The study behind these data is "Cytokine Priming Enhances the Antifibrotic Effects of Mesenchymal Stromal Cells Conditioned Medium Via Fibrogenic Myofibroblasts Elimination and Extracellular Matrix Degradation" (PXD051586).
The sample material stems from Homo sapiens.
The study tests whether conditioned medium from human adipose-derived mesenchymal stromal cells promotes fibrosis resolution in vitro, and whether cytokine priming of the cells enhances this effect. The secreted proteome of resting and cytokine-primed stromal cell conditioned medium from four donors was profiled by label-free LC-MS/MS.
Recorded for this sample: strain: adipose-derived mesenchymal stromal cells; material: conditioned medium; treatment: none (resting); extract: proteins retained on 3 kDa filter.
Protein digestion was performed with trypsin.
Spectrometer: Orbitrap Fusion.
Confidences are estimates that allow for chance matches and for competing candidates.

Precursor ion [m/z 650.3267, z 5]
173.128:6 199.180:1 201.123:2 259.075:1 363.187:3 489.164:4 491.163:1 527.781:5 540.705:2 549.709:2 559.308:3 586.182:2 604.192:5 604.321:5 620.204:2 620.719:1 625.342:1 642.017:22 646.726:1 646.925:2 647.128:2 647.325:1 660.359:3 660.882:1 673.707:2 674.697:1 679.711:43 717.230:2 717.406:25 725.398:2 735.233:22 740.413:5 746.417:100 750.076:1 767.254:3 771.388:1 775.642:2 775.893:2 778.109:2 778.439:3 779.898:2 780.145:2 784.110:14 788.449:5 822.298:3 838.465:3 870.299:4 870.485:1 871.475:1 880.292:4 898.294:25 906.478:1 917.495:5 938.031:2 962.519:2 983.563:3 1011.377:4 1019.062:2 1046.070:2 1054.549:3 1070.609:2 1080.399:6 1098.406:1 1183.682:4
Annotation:
363.187,y3 +SEK
559.308,y5 +PV
660.359,y6 +T
788.449,y7 +K
917.495,y8 +E
1054.549,y9 +H
527.781,y9^2+
604.321,y15^3+
962.519,y16^2+ +L
642.017,y16^3+
1019.062,y17^2+ +I
679.711,y17^3+
717.406,y18^3+ +L
746.417,y19^3+ +S
784.110,y20^3+ +L
838.465,y21^3+ +Y
491.163,b4
620.204,b5 +E
735.233,b6 +D
898.294,b7 +Y
1011.377,b8 +L
1098.406,b9 +S
625.342,y11-17^2+
880.292,b7-18
1080.399,b9-18
870.299,a7
646.726,prec-18^5+
646.925,prec-17^5+
173.128,int LS-28
201.123,int LS
259.075,int PC[Carboxymethyl]
489.164,int PC[Carboxymethyl]TE
604.192,int PC[Carboxymethyl]TED
767.254,int PC[Carboxymethyl]TEDY
647.128,prec-17^5+ isotope
647.325,prec-17^5+ 2nd isotope
Top candidate: MPC[Carboxymethyl]TEDYLSLILNRLC[Carboxymethyl]VLHEKTPVSEK
Posterior probability: 0.98
Modified residues: carboxymethylation on C3 and carboxymethylation on C16
Formula: C141H231N35O46S3
Monoisotopic mass: 3246.5975 Da
Explained intensity: 86%
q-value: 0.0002
Species: Bos taurus